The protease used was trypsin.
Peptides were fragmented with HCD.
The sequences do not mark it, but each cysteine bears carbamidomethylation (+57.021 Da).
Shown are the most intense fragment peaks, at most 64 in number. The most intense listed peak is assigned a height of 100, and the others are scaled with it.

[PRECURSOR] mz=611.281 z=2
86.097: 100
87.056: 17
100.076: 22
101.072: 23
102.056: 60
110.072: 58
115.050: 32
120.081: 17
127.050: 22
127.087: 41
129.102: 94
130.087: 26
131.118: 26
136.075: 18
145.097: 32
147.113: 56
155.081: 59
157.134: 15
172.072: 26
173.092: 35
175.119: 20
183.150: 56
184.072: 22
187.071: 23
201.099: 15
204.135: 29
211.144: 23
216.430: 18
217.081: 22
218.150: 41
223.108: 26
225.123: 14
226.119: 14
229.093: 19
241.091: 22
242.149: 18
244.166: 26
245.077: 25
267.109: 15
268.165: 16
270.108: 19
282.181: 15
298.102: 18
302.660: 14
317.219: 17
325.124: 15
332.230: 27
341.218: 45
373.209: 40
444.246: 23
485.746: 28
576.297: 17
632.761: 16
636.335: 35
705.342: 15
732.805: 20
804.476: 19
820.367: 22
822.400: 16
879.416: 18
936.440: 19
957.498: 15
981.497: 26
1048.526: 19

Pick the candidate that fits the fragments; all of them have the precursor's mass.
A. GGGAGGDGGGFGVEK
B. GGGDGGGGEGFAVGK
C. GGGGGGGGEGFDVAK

Option: C; peptide: GGGGGGGGEGFDVAK. Count of matched b and y ions: 4 for A, 4 for B and 10 for C.

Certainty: 0.99
Fragment matches: 129.102 = y1-H2O, 102.056 = E immonium, 147.113 = y1, 218.150 = y2, 636.335 = y6, 115.050 = b2, 172.072 = b3, 130.087 = y1-NH3, 229.093 = b4, 936.440 = y10, 879.416 = y9, 87.056 = a2, 120.081 = F immonium, 317.219 = y3, 822.400 = y8, 325.124 = b6-H2O, 201.099 = a4